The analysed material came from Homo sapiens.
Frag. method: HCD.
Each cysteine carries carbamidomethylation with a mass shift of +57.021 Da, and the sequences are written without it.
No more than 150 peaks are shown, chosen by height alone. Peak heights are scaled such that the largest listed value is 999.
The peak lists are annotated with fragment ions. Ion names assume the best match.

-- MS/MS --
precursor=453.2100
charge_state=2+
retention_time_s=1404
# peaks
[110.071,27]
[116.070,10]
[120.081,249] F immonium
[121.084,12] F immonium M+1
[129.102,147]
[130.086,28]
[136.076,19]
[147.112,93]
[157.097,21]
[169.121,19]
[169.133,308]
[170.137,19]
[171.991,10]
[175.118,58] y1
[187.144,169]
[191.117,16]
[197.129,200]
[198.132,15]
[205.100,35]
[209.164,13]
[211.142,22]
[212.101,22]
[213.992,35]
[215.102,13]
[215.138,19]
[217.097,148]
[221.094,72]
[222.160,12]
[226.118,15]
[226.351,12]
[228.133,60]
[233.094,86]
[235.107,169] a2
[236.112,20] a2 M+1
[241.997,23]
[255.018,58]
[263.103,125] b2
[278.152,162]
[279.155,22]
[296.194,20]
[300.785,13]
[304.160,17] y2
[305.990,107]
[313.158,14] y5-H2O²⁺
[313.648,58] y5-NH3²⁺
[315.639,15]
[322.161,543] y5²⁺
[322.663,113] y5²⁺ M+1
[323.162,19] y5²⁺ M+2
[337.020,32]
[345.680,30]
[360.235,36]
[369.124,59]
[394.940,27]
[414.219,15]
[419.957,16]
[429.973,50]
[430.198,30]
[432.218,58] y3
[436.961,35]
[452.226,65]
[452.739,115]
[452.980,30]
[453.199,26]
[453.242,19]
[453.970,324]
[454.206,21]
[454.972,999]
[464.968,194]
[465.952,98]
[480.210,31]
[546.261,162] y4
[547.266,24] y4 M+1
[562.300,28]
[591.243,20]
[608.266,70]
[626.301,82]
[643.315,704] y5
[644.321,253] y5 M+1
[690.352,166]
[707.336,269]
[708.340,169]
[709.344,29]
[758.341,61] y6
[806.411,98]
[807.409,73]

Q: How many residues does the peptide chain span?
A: Peptide length = 7 residues.

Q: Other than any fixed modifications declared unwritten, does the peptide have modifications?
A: No, nothing to report.

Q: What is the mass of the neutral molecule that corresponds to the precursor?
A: Subtract 1.00728 from the m/z and multiply the result by 2: 904.405 Da.

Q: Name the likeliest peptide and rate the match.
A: FDPNQER (near certain)

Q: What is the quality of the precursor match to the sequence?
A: The computed m/z is 453.2092; the error is therefore +1.7 ppm.

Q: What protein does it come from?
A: DnaJ homolog subfamily A member 1 (DNAJA1, P31689), residues 366 to 372.